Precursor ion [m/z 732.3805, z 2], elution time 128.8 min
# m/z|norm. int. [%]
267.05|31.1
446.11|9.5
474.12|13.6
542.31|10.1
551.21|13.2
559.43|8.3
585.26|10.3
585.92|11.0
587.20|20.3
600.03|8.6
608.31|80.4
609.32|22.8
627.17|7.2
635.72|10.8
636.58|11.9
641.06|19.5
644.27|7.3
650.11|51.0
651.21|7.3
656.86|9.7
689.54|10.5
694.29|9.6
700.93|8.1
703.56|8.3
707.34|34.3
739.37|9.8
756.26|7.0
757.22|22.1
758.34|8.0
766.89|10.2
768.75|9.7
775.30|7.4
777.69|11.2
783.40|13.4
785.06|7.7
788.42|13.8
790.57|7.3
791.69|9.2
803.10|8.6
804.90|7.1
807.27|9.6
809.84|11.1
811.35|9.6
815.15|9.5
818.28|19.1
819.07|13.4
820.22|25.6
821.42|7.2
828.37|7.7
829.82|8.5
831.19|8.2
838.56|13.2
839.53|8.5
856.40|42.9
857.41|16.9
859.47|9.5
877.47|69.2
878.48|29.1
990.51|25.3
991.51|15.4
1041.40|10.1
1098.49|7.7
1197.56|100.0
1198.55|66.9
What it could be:
1. DDGWLGLVGKGVTF [99%]
PTMs: none
Chemical formula: C68H102N16O20
Explained intensity: 65%
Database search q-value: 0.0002
Protein: Putative aminopeptidase C13A11.05 (SPAC13A11.05, Q09735)
Residues: 271-284
Ions assigned: 267.05 y2, 446.11 a4, 474.12 b4, 551.21 y5, 587.20 b5, 608.31 y6, 609.32 y6+i, 627.17 b6-NH3, 644.27 b6, 650.11 b13²⁺, 707.34 y7, 739.37 b7-H2O, 757.22 b7, 758.34 b7+i, 828.37 a8, 856.40 b8, 857.41 b8+i, 859.47 y9-H2O, 877.47 y9, 878.48 y9+i, 990.51 y10, 991.51 y10+i, 1041.40 b10, 1098.49 b11, 1197.56 b12, 1198.55 b12+i

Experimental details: Sample from Schizosaccharomyces pombe OY26. Recorded for this sample: strain: oy26; material: whole cell lysate; extract: in-gel digest with AspN. Enzymatic digestion was performed using Asp-N. For these measurements the instrument was LTQ Orbitrap Elite and fragmentation was done by CID. Fragments were measured at unit resolution, so match them within 0.5 m/z.